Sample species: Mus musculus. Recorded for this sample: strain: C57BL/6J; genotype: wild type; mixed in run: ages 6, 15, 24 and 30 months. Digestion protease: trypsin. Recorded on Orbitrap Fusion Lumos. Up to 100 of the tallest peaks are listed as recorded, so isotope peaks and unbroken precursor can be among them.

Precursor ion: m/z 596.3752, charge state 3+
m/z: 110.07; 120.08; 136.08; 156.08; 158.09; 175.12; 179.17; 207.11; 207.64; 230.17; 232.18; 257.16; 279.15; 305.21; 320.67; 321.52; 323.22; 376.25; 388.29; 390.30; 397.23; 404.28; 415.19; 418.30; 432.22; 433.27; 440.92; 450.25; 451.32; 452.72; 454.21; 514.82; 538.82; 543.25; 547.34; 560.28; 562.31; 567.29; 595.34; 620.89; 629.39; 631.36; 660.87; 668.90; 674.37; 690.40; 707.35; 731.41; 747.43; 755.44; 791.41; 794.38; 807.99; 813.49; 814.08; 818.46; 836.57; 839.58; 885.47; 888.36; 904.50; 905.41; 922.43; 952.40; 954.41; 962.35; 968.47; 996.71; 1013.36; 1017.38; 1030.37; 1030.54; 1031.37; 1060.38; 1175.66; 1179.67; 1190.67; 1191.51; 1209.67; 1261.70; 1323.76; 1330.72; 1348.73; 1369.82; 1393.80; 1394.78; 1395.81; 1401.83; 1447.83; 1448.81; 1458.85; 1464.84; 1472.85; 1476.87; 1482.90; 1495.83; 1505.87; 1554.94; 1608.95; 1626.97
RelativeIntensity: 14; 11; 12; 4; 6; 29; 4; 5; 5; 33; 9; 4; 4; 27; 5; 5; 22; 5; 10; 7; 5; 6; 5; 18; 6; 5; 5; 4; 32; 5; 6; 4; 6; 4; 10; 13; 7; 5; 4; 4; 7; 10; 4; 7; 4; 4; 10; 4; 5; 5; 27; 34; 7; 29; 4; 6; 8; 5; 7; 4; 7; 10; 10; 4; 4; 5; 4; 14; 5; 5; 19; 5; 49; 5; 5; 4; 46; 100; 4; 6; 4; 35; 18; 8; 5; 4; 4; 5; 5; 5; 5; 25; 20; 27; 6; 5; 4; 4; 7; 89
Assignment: (tmtpro)-IEEDLK(tmtpro)K(tmtpro) 60%; else (tmtpro)-LEEDLK(tmtpro)K(tmtpro) 30%
The sequence fits with Ile and with Leu.
Precursor neutral mass: 1786.104 Da
What each peak is (best match):
305.21	whole tag
390.30	a_1
418.30	b_1
451.32	y_1
547.34	b_2
620.89	y_5^2
668.90	b_6^2
791.41	b_4
904.50	b_5
996.71	y_3
1369.82	y_6